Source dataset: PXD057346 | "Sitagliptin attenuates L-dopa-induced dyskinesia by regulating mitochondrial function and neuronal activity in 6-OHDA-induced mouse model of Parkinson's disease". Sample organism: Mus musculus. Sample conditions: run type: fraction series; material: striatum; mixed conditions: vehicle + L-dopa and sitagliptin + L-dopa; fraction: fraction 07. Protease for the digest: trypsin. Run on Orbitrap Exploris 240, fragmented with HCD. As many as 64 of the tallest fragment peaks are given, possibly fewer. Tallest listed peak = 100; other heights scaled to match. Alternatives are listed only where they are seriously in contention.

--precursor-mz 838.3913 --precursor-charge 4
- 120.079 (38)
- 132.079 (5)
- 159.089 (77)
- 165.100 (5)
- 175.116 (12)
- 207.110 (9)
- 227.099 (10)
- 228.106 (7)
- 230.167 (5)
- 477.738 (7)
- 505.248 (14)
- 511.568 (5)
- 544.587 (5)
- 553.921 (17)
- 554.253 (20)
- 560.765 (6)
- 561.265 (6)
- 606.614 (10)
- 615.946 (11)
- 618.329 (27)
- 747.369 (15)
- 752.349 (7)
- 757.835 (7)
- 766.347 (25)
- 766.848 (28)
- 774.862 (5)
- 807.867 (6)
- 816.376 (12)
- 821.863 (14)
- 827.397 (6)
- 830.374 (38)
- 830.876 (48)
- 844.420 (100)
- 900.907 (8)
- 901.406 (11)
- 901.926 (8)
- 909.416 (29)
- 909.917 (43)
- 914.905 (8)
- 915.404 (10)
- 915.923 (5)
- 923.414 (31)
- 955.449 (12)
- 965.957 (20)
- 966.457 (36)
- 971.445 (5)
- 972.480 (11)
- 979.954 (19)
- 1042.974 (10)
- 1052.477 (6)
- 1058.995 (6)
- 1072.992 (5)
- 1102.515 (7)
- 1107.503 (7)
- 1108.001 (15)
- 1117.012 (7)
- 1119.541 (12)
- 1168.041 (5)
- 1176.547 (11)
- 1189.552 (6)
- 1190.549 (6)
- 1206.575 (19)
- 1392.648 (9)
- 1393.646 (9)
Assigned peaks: 120.079 immonium F | 159.089 immonium W | 175.116 y1+ | 227.099 internal PE | 230.167 cleaved tag | 477.738 y8-H2O++ | 505.248 y4+ | 553.921 b12+++ | 554.253 b12+++ M+1 | 560.765 b7++ | 561.265 b7++ M+1 | 615.946 b13+++ | 618.329 y5+ | 747.369 y6+ | 757.835 b11-NH3++ | 766.347 b11++ | 766.848 b11++ M+1 | 821.863 b12-NH3++ | 827.397 y7-NH3+ | 830.374 b12++ | 830.876 b12++ M+1 | 844.420 y7+ | 901.926 y14-NH3++ | 914.905 b13-NH3++ | 915.404 b13-NH3++ M+1 | 923.414 b13++ | 955.449 y8-NH3+ | 965.957 y15-H2O++ | 966.457 y15-H2O++ M+1 | 971.445 b14-NH3++ | 972.480 y8+ | 979.954 b14++ | 1072.992 b15++ | 1102.515 b7-H2O+ | 1107.503 b16-H2O++ | 1108.001 b16-NH3++ | 1119.541 y9+ | 1189.552 y10-NH3+ | 1190.549 y10-NH3+ M+1 | 1206.575 y10+ | 1392.648 y11+ | 1393.646 y11+ M+1
What it could be:
#1 [+229.1629]-RSEC[+57.0215]SRDQGPEQWLWSFQPELGC[+57.0215]LR (0.99)
Modified residues: a TMT 6/10/11-plex tag on the N-terminus, carbamidomethylation on C4 and carbamidomethylation on C23; Monoisotopic mass: 3349.5924 Da; Precursor mass error: -16.8 ppm; Matched intensity: 78%; Bonds covered: 13 of 24; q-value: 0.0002; Protein: Plexin-B1 (Plxnb1, Q8CJH3); Organism: Mus musculus; Stretches of unproven order: R1-D7, Q8-E11, G22-L24